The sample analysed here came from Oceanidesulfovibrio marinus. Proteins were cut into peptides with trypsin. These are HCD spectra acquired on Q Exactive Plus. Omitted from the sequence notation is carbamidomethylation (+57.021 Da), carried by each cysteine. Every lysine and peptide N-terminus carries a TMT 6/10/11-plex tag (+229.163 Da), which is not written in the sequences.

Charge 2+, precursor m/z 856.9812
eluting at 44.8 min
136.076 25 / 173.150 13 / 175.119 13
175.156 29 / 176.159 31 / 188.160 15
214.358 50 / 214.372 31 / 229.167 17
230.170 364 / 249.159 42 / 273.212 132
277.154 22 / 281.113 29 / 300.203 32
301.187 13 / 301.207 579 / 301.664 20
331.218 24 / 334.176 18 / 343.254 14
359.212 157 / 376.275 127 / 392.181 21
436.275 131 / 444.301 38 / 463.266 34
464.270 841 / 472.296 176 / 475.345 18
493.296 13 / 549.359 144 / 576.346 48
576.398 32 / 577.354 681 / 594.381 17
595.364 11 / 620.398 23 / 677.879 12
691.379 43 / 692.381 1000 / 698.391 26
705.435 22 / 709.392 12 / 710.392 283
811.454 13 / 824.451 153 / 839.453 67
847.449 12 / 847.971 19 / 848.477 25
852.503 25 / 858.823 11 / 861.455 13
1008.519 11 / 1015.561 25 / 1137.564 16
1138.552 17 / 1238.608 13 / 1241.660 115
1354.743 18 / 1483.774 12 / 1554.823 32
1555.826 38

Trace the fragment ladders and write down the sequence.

Precursor: m/z 856.9812; charge: 2+; neutral mass: 1711.948 Da.

Starting from water plus a proton (19.018), the y series reads from the C-terminus:
y1 376.275: +357.257 = K(+229.16)
y2 475.345: +99.070 = V
y4 705.435: +230.090 = a gap that could be E + T, or M + V
y5 852.503: +147.068 = F
y6 1015.561: +163.058 = Y
y8 1241.660: +226.099 = a gap that could be E + P
y9 1354.743: +113.083 = L/I
What remains between the final y ion and the whole peptide (MH+)? 358.21 = E with the terminal +229.16

b-ion ladder, read starting at the N-terminus, from a single proton (1.007):
b1 359.212: +358.205 = E with the terminal +229.16
b2 472.296: +113.084 = L/I
b4 698.391: +226.095 = a gap that could be E + P
b5 861.455: +163.064 = Y
b6 1008.519: +147.064 = F
b7 1137.564: +129.045 = E
b8 1238.608: +101.044 = T
Whole peptide (MH+, less water) minus the last b ion: 456.34 = a gap that could be K(+229.16) + V

Combined: EL(226.095 Da)YFETVK. These steps give only the mass of each gap. Any L could be I.

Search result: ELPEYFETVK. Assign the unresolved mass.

PE accounts for the 226.095 gap (calc. 226.095).
Total: 1711.944 Da calculated, 1711.948 Da from the precursor.

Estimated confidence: 99%
Annotation:
230.170	whole tag
472.296	b2
359.212	b1
376.275	y1
1241.660	y8
444.301	a2
698.391	b4
852.503	y5
136.076	Y immonium
1015.561	y6
848.477	parent-H2O²⁺ isotope
331.218	a1
705.435	y4
847.971	parent-H2O²⁺
475.345	y2
1354.743	y9
1137.564	b7
1238.608	b8
861.455	b5
677.879	y9²⁺
1008.519	b6